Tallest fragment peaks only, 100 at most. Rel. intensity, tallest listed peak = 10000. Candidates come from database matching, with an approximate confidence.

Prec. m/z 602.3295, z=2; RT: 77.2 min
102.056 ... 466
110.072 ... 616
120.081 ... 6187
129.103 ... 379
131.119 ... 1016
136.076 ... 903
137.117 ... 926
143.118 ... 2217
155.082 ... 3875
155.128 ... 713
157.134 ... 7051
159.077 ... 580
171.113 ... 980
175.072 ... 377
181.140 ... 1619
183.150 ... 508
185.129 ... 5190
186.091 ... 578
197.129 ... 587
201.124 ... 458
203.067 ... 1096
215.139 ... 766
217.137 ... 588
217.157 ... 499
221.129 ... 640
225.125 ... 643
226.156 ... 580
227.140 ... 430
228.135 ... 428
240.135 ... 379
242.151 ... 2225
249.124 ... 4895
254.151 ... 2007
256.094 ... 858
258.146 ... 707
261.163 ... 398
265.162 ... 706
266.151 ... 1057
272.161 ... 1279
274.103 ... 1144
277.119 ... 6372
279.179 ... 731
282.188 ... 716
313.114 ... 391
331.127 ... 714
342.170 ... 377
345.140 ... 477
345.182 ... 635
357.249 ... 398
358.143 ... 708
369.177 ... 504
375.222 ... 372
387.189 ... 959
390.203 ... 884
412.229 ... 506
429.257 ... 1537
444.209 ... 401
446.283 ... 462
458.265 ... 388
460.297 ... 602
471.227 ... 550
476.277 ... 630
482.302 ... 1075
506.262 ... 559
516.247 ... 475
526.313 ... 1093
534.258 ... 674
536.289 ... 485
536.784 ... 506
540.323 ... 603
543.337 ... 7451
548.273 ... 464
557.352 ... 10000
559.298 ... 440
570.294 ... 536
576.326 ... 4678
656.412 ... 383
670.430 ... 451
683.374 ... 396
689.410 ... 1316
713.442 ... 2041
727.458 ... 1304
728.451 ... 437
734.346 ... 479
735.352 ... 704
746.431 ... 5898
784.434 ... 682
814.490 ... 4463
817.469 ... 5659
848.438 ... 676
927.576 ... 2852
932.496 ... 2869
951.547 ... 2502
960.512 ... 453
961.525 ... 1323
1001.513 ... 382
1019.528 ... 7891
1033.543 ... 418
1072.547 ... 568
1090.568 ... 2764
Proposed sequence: LASDAGIFFTR[Label:13C(6)]
Estimated confidence: very strong, 99%
Not ruled out: nothing close
Mods: a heavy SILAC label on R11 | Chemical formula: C49[13C]6H84N14O16 | Theoretical neutral mass: 1202.6391 Da | Precursor mass error: +4.4 ppm | Share of listed intensity explained: 51% | Cleavages seen: 10 of 10 | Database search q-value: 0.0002 | Order not shown by the fragments: none
Fragment annotation: 181.140 = y1 | 282.188 = y2 | 429.257 = y3 | 576.326 = y4 | 689.410 = y5 | 746.431 = y6 | 817.469 = y7 | 932.496 = y8 | 1019.528 = y9 | 1090.568 = y10 | 185.129 = b2 | 272.161 = b3 | 387.189 = b4 | 265.162 = y2-17 | 412.229 = y3-17 | 559.298 = y4-17 | 1001.513 = y9-18 | 1072.547 = y10-18 | 536.784 = y10-18^2+ | 254.151 = b3-18 | 369.177 = b4-18 | 157.134 = a2 | 143.118 = internal GI-28 | 159.077 = internal AS | 171.113 = internal GI | 175.072 = internal SD-28 | 203.067 = internal SD | 221.129 = internal FT-28 | 242.151 = internal AGI | 249.124 = internal FT | 256.094 = internal ASD-18 | 274.103 = internal ASD | 331.127 = internal SDAG | 345.140 = internal ASDA | 120.081 = F immonium

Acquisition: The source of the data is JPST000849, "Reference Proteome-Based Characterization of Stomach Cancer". The sample was taken from Homo sapiens. Recorded for this sample: strain: SNU-16; material: cells; health: stomach cancer; fraction: fraction 6. The digest was prepared with trypsin. The instrument was Q Exactive, and the fragmentation method was HCD.